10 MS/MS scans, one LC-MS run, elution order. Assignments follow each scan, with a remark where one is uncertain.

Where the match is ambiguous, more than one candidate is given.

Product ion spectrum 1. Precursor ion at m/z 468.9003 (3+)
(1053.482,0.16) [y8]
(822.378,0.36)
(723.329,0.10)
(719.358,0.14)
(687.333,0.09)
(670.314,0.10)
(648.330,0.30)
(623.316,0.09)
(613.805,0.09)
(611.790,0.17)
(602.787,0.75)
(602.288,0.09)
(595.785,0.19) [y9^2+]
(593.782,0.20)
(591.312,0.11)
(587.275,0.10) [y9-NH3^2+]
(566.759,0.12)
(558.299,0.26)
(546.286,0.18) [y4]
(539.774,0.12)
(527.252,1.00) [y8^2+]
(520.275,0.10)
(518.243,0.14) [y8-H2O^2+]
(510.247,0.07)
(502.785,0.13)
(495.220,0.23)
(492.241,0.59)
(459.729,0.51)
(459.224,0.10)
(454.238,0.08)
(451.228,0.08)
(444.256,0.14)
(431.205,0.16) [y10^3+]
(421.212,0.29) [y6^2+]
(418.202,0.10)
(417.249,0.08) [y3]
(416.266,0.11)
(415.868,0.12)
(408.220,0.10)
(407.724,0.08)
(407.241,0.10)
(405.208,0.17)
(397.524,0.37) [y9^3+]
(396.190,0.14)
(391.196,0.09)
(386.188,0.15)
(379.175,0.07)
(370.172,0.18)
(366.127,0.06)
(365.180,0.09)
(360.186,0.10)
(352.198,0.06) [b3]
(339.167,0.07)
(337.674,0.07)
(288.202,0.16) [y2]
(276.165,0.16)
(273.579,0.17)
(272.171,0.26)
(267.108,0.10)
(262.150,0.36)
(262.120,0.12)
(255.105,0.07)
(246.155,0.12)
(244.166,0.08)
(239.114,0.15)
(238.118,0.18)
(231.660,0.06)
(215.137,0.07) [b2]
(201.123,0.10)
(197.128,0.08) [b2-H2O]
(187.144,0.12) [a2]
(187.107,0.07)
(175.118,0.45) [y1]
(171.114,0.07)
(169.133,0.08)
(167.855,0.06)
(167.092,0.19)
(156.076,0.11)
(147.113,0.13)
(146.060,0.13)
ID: ITHPDTH(cam)EELR, probability 70%

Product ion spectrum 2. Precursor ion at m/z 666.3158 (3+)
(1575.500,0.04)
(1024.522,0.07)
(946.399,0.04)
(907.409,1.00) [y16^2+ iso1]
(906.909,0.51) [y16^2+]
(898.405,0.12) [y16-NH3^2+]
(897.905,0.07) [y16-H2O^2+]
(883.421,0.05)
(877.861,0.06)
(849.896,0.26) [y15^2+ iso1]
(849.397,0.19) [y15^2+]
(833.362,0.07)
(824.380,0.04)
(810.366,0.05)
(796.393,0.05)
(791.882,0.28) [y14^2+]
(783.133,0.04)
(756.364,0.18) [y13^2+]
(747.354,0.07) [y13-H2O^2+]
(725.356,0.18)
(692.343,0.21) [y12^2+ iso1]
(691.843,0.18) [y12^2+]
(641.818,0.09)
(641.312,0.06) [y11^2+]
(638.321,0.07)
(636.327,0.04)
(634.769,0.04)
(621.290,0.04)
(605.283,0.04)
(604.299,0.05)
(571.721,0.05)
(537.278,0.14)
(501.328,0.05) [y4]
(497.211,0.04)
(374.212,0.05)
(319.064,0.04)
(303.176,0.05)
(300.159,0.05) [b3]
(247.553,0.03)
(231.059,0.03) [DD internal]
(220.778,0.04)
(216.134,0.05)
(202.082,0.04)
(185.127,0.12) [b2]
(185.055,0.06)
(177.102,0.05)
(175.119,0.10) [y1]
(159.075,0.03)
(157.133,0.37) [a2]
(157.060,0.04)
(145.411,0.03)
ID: ALDDAETNESSHPEGIRR, probability 90%

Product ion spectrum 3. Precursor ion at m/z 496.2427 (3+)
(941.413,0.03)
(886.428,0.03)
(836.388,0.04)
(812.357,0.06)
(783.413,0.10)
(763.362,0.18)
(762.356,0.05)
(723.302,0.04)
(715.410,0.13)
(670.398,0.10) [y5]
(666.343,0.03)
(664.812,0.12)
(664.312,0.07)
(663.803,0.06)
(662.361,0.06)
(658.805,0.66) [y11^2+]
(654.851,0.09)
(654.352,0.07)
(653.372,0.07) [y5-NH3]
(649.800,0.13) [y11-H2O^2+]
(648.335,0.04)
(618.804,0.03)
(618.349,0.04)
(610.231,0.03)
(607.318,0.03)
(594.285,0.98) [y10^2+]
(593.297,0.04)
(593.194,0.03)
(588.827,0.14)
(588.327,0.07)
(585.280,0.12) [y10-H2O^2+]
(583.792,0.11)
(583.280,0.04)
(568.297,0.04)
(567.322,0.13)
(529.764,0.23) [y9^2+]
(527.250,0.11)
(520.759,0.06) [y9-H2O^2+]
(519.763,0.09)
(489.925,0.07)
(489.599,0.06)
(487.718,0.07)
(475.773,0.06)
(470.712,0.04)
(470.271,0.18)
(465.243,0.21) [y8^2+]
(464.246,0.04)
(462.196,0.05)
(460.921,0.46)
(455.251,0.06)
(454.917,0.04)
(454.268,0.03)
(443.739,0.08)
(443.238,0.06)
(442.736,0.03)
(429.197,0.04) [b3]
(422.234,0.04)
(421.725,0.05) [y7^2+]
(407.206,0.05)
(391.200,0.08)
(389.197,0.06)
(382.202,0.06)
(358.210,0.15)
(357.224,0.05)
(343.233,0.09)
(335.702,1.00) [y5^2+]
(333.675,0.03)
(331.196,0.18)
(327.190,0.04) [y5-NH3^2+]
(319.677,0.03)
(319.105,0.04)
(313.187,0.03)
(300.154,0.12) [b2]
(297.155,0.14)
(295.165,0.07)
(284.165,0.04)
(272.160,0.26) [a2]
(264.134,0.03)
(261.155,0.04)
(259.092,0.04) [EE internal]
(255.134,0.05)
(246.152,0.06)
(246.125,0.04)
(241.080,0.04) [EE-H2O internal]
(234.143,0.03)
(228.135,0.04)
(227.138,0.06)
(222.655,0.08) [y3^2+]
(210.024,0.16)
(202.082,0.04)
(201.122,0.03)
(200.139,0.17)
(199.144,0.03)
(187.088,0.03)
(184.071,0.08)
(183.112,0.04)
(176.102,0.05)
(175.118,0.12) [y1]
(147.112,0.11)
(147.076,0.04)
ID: (cam)-LEEESGDPELRR, probability 85%

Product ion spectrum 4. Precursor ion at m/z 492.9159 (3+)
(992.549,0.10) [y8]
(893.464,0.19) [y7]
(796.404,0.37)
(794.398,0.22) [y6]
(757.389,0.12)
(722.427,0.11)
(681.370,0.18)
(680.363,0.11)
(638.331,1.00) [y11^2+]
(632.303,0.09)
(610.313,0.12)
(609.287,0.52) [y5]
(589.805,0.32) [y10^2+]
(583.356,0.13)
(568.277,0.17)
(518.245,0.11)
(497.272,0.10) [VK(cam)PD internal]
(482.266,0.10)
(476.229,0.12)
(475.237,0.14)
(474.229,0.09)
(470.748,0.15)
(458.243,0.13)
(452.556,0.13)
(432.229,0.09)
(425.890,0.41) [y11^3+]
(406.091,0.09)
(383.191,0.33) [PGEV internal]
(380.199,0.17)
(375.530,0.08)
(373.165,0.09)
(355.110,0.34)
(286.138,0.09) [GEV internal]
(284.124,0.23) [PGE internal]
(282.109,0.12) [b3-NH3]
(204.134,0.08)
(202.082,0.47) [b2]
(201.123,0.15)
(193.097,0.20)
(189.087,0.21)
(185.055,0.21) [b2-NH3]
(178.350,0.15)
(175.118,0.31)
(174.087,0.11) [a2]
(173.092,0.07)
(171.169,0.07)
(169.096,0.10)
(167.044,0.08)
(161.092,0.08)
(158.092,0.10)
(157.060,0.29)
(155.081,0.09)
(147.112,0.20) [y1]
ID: SNPGEVVK(cam)PDSYK, probability 75%

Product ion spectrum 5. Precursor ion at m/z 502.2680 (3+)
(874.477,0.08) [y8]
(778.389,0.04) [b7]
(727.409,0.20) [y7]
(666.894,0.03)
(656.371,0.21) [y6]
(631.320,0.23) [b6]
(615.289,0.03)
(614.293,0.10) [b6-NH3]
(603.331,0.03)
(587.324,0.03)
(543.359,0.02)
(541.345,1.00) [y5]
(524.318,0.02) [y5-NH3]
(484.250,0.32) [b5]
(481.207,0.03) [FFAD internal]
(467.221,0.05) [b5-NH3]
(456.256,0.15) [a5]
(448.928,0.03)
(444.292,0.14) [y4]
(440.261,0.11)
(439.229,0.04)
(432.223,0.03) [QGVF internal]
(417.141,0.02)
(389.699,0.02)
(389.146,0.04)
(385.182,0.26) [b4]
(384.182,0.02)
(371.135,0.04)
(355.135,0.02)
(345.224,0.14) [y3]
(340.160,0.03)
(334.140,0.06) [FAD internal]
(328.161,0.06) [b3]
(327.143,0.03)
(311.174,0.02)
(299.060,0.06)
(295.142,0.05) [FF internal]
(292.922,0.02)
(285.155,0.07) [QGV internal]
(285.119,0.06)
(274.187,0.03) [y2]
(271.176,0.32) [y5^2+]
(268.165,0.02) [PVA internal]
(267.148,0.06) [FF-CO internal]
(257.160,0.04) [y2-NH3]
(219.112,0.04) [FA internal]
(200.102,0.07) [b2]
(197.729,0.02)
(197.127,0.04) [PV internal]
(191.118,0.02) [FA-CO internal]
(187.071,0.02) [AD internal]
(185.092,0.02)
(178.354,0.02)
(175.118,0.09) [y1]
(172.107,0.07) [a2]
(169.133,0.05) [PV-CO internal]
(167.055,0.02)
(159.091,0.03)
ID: (cam)-AAQGVFFADPVAVR, probability 75%

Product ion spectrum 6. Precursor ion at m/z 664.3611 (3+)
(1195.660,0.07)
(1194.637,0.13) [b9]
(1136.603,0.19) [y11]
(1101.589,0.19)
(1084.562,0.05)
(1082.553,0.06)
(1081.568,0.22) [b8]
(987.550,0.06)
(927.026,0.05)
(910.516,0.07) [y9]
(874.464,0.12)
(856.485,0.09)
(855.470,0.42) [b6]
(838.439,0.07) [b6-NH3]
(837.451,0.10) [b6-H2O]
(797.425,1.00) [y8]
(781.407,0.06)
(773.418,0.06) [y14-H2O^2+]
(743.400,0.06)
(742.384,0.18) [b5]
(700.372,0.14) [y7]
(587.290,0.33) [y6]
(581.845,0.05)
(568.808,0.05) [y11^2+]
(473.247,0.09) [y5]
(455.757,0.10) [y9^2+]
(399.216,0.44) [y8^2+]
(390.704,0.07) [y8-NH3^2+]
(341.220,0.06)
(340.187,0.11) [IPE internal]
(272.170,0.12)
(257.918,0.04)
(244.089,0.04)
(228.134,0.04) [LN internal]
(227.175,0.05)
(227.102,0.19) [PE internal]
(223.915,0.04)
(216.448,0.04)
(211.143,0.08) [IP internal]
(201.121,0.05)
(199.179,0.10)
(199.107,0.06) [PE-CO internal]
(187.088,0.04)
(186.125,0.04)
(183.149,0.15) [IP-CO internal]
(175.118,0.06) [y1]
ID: (cam)-ELKWQIPEIPLNGSPGR, probability 35%; E(cam)LKWQIPEIPLNGSPGR, probability 20%; ELK(cam)WQIPEIPLNGSPGR, probability 10%
These differ only in where the modification sits.

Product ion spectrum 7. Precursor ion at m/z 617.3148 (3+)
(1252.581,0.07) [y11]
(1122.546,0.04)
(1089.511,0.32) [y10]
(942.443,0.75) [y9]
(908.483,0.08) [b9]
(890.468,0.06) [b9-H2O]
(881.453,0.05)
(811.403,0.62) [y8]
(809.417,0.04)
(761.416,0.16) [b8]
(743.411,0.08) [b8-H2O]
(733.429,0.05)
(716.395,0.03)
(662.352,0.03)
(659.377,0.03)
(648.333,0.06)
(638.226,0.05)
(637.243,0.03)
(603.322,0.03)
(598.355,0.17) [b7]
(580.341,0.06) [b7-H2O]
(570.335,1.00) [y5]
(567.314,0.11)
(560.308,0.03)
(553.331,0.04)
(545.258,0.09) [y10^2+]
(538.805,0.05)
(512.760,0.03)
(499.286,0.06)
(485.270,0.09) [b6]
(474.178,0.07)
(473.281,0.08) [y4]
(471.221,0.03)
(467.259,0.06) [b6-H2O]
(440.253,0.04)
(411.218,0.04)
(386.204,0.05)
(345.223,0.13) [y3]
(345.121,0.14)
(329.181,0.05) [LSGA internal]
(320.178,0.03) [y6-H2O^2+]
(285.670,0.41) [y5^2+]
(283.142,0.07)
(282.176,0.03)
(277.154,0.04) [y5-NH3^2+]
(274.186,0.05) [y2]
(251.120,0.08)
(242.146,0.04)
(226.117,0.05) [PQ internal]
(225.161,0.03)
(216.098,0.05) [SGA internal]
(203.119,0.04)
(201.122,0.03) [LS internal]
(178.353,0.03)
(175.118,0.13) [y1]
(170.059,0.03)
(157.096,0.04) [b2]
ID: VGLSGALYFMD(-h2o)GSPQAVR, probability 60%; VGLSGALYFMDGS(-h2o)PQAVR, probability 25%
These differ only in where the modification sits.

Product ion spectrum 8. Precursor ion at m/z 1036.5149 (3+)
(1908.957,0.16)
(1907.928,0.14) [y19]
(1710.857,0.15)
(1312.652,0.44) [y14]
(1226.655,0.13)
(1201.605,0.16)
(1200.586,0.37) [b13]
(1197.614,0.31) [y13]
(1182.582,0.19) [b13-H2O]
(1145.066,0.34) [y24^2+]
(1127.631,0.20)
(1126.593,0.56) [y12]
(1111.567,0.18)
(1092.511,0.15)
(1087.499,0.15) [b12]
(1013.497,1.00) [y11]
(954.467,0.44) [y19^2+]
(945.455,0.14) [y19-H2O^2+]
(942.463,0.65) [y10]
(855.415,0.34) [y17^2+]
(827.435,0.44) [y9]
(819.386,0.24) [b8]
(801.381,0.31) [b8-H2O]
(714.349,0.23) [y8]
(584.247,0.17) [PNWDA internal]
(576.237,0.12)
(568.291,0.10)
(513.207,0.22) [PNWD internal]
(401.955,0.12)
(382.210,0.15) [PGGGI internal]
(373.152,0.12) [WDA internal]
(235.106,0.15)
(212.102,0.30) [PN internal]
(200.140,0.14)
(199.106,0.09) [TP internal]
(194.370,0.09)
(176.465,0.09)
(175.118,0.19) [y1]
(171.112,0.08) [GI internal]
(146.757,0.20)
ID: ILSDTGMTPGGGIPTPNWDALADID(-h2o)AGGGVTR, probability 30%; ILSDTGMTPGGGIPTPNWDALADIDAGGGVT(-h2o)R, probability 10%
These differ only in where the modification sits.

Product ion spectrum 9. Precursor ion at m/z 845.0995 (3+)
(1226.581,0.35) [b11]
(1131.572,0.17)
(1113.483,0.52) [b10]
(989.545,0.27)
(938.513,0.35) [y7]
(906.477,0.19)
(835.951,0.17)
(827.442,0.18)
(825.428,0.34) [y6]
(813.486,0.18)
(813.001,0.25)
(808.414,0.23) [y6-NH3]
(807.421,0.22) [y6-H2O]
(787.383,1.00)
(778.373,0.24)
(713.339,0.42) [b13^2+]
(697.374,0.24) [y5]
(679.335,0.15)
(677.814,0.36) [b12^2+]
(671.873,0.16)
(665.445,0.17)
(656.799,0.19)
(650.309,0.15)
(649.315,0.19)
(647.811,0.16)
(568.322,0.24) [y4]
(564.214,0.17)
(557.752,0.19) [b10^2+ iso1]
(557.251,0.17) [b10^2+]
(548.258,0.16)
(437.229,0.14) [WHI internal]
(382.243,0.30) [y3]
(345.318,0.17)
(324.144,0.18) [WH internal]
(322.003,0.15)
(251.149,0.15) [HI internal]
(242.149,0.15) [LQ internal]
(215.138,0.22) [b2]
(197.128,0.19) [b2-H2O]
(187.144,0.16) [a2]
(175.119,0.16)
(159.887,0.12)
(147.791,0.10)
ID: LTAEETEHMALQAAVLQEWHIL, probability 90%

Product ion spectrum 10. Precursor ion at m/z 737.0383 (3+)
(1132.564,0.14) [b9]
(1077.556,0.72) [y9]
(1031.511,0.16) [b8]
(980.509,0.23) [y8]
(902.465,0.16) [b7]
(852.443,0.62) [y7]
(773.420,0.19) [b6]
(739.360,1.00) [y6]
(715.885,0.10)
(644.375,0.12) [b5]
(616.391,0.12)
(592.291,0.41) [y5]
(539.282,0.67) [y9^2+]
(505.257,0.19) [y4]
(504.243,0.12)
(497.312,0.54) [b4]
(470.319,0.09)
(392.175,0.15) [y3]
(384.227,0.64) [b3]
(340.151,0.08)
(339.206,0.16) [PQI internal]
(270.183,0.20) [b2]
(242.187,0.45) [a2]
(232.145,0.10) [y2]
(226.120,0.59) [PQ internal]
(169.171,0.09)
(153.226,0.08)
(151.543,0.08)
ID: (cam)-VLNIFEEETPQIFSLC(cam)GR, probability 75%

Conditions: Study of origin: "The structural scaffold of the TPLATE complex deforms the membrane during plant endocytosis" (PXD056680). The sample under study is from Arabidopsis thaliana. The protease here was trypsin.